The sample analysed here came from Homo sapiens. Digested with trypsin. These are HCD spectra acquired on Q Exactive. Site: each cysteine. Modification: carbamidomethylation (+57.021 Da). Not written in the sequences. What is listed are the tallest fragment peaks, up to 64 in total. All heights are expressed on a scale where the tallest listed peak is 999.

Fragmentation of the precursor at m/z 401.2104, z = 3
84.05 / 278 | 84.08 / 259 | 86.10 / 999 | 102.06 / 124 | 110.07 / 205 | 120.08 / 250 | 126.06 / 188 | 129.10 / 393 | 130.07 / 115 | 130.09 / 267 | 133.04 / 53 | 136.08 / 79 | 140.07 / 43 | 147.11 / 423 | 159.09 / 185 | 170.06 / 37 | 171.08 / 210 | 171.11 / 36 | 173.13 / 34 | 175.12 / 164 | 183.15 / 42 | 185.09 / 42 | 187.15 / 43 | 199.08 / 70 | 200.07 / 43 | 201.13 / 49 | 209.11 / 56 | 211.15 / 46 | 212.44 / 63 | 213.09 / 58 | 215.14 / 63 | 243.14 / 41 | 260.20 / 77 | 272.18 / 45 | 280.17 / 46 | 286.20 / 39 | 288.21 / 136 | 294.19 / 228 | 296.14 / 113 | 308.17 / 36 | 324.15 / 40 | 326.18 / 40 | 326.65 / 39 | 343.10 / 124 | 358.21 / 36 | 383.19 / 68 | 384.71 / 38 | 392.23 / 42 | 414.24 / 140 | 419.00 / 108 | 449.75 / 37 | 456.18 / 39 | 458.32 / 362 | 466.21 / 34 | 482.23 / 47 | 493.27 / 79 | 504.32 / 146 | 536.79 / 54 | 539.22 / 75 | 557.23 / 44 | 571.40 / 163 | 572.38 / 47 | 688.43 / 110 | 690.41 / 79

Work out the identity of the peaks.
L/I immonium (86.10), y1 (147.11), y1-H2O (129.10), E-H2O immonium (84.05), y1-NH3 (130.09), K-NH3 immonium (84.08), F immonium (120.08), y2 (294.19), H immonium (110.07), W immonium (159.09), y4 (504.32), y6 2+ (414.24), a1 (102.06), internal SAH (296.14), y8 2+ (493.27), y5 (690.41), b2-H2O (199.08), internal AH (209.11), y9 2+ (536.79), internal PI (211.15), internal PI-CO (183.15), internal HW (324.15), y7 2+ (449.75)

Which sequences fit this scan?
ESSAHWPIFK (99%)